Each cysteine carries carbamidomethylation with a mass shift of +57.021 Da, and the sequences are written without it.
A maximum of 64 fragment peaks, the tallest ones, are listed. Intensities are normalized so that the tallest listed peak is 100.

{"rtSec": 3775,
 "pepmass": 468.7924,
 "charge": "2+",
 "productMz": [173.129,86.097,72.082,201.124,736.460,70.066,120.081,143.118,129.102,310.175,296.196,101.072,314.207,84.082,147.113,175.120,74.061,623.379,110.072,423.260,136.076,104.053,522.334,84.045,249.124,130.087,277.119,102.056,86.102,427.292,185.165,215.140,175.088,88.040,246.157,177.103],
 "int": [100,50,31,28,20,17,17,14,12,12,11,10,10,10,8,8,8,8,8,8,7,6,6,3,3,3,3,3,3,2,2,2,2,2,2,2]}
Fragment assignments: 173.129 (a2+), 86.097 (imm(L/I)), 72.082 (imm(V)), 201.124 (b2+), 736.460 (y6+), 129.102 (y1-H2O+), 310.175 (y2+), 296.196 (b3-H2O+), 314.207 (b3+), 84.082 (imm(K-NH3)), 147.113 (y1+), 74.061 (a1+), 623.379 (y5+), 423.260 (y3+), 136.076 (imm(Y)), 522.334 (y4+), 130.087 (y1-NH3+), 427.292 (internal LTVL), 215.140 (internal LT)
Rank 1: TVLTVLYK - confident, 99%
Modifications: none; Elemental formula: C45H77N9O12; Monoisotopic mass: 935.5692 Da; Explained intensity: 76%; Backbone bonds with an ion: 6 of 7; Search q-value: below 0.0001; From protein: Sugar transferase (Pden_0533, A1AZF1); Position in protein: 232-239; Species: Paracoccus denitrificans; Precursor neutral mass: 935.570 Da; Residues whose order the peaks leave open: T1-V2

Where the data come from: The sample is from Paracoccus denitrificans PD1222. Sample conditions: strain: PD1222; material: cells; time: mid-exponential phase; extract: SDS lysate, tryptic peptides (SP3). Proteolysis: trypsin. The peptides were measured on Q Exactive.